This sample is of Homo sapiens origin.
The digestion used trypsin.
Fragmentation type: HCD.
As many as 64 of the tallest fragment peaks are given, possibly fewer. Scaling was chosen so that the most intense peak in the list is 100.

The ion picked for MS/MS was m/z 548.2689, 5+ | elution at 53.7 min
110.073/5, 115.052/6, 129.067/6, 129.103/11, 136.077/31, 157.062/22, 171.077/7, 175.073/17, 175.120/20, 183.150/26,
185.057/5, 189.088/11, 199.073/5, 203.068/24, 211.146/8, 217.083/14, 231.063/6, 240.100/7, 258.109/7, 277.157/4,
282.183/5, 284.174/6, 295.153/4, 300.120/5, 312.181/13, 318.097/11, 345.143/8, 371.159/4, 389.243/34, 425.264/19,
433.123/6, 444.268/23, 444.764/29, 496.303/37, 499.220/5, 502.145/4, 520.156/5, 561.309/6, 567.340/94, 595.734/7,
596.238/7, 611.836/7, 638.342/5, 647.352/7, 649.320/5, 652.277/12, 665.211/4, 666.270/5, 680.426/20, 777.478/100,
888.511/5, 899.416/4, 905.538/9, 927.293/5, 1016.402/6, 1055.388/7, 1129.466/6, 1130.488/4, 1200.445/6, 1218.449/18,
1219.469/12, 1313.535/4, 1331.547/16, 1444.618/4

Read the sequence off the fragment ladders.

For precursor m/z 548.2689 and charge 5+: neutral mass 2736.308 Da.

y-ion ladder, read starting at the C-terminus, from H2O plus a proton (19.018):
y1 175.120: +156.102 = R
y2 312.181: +137.061 = H
y3 425.264: +113.083 = L/I
y4 496.303: +71.039 = A
y5 567.340: +71.037 = A
y6 680.426: +113.086 = L/I
y7 777.478: +97.052 = P
y8 905.538: +128.060 = Q
Difference between MH+ and the last y ion: 1831.78 = an unassigned stretch

b fragments, read from the N-terminus, starting with one proton (1.007):
b2 203.068: +202.061 = tentatively A + M, or D + S, order unknown
b3 318.097: +115.029 = D
b4 433.123: +115.026 = possibly D
b5 520.156: +87.033 = S
b ion 927.293: +407.137 = an unassigned stretch
b ion 1055.388: +128.095 = K
b ion 1218.449: +163.061 = Y
b ion 1331.547: +113.098 = L/I
b ion 1444.618: +113.071 = L/I

Given the precursor mass, the b ion at 1444.618 and the y ion at 905.538 break bonds that are 388.17 apart: an unassigned stretch

Reading, N- to C-terminus: (202.061 Da)D(115.026 Da)S(407.137 Da)KYLL(388.17 Da)QPLAALHR (unresolved stretches are given as masses). Leu and Ile weigh the same, so both are written L.

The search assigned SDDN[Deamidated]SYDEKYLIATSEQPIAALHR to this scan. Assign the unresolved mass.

The gap of 202.061 is SD, calculated 202.059.
The gap of 115.026 is N[Deamidated], calculated 115.027.
The gap of 407.137 is YDE, calculated 407.133.
The gap of 388.17 is ATSE, calculated 388.159.
The whole peptide comes to 2736.288 Da, against 2736.308 measured.

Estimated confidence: 99%
Peak assignments: 777.478 (y7); 567.340 (y5); 496.303 (y4); 389.243 (y7²⁺); 136.077 (imm. Y); 444.764 (y8-NH3²⁺); 183.150 (int(PI-CO)); 203.068 (b2); 680.426 (y6); 175.120 (y1); 425.264 (y3); 1218.449 (b10); 175.073 (a2); 1331.547 (b11); 217.083 (int(SE)); 312.181 (y2); 318.097 (b3); 189.088 (int(TS)); 905.538 (y8); 345.143 (int(SEQ)); 211.146 (int(PI)); 647.352 (y12²⁺); 1055.388 (b9); 611.836 (y11²⁺); 171.077 (int(TS-H2O)); 240.100 (int(EQ-H2O)); 258.109 (int(EQ)); 284.174 (y5²⁺); 561.309 (y10²⁺); 433.123 (b4); 231.063 (int(DD)); 1200.445 (b10-H2O); 185.057 (b2-H2O); 199.073 (int(SE-H2O)); 888.511 (y8-NH3); 666.270 (b11²⁺); 110.073 (imm. H); 282.183 (int(PIA)); 927.293 (b8); 520.156 (b5); 638.342 (y12-H2O²⁺); 1313.535 (b11-H2O); 502.145 (b5-H2O); 665.211 (b6-H2O); 295.153 (y2-NH3); 1444.618 (b12); 277.157 (int(YL))